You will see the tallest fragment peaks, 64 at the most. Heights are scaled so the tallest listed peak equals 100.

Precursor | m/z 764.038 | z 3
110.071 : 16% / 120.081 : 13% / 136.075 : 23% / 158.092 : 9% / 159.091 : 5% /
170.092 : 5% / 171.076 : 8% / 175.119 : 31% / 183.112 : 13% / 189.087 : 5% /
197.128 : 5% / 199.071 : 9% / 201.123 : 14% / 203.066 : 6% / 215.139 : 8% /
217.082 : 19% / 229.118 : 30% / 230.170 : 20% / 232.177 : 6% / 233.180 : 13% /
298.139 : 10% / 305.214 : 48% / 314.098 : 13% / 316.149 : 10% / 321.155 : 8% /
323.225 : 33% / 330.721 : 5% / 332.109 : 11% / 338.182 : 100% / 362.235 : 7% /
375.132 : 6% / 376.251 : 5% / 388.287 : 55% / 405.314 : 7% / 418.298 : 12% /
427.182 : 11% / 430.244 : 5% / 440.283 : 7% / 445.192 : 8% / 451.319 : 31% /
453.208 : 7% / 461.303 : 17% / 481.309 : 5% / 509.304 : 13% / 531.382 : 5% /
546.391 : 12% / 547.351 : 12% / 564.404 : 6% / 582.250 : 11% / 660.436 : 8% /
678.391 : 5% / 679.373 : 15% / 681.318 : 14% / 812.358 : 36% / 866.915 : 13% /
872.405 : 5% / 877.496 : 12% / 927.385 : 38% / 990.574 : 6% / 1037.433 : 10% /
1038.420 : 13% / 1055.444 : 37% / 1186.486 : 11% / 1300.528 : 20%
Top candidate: LDSELK(tmtpro)NMQDMVEDYR - 0.99
Elemental formula: C90[13C]7H157N23[15N]2O34S2
Calculated monoisotopic mass: 2289.0942 Da
Matched intensity: 63%
Cleavages seen: 14 of 15
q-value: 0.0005
Taxon: Homo sapiens
Measured neutral mass: 2289.092 Da
Stretches of unproven order: L1-D2
Peaks accounted for:
- 136.075: imm(Y)
- 158.092: y1-NH3
- 175.119: y1
- 189.087: int. SE-CO
- 199.071: int. SE-H2O
- 201.123: a2
- 203.066: int. DS
- 217.082: int. SE
- 229.118: b2
- 298.139: b3-H2O
- 305.214: whole tag
- 314.098: int. DSE-H2O
- 316.149: b3
- 321.155: y2-NH3
- 332.109: int. DSE
- 338.182: y2
- 375.132: int. MQD
- 427.182: b4-H2O
- 445.192: b4
- 453.208: y3
- 546.391: int. LK(tmtpro)
- 547.351: int. K(tmtpro)N
- 582.250: y4
- 660.436: int. LK(tmtpro)N
- 678.391: int. K(tmtpro)NM
- 681.318: y5
- 812.358: y6
- 866.915: y11²⁺
- 927.385: y7
- 990.574: b6
- 1037.433: y8-H2O
- 1038.420: y8-NH3
- 1055.444: y8
- 1186.486: y9
- 1300.528: y10

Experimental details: The analysed material came from Homo sapiens. Digestion: trypsin. For these measurements the instrument was Orbitrap Exploris 480 and fragmentation was done by HCD.